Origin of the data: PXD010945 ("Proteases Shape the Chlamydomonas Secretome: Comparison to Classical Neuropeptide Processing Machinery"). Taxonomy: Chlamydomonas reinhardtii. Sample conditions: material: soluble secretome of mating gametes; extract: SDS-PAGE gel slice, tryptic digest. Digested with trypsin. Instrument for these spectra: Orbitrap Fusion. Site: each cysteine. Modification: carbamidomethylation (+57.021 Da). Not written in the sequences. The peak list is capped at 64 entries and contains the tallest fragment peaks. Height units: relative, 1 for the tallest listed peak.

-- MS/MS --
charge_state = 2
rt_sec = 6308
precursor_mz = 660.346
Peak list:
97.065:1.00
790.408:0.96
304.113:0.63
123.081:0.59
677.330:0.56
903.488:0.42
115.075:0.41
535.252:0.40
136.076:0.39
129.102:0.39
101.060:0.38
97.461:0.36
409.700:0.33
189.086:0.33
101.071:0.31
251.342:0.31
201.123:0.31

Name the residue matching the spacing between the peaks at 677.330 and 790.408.
The match is leucine or isoleucine (L/I): gap 113.078, residue mass 113.084.

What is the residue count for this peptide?
The peptide has 12 residues.

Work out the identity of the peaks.
535.25 [y4]; 677.33 [y6]; 790.41 [y7]; 903.49 [y8]; 189.09 [b2]; 304.11 [b3]; 129.10 [y1-H2O]

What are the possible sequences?
TSDLLLAASWDK (confident)